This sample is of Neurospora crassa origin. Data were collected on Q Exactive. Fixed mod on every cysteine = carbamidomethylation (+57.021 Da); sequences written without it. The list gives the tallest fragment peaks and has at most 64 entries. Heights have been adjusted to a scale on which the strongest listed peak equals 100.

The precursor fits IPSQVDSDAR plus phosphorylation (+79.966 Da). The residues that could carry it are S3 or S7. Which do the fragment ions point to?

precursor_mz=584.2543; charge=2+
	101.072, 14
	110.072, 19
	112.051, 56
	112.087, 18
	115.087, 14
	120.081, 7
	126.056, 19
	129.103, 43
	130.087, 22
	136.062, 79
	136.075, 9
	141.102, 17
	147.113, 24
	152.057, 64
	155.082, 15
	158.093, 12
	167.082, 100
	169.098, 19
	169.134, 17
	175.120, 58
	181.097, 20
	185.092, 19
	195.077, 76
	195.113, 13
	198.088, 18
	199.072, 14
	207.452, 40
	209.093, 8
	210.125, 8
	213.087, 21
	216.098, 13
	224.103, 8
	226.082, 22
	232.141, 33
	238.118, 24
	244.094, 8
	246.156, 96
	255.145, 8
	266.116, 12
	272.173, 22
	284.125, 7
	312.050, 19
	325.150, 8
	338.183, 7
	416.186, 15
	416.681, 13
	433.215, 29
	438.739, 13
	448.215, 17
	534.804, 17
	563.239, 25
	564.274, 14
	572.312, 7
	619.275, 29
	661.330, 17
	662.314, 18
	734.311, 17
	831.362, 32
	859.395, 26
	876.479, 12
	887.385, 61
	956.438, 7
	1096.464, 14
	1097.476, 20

IPS[Phospho]QVDSDAR, modified at S3. With the modification on S3 there is a fit to y4 at 448.215, y5 at 563.239 and y6 at 662.314; with it on S7 there is not.

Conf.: 99%
Matched peaks: 175.120 (y1), 246.156 (y2), 448.215 (y4), 563.239 (y5), 662.314 (y6), 158.093 (y1-NH3), 859.395 (y8-H3PO4), 956.438 (y9-H3PO4), 101.072 (immonium Q), 112.087 (immonium R-NH3)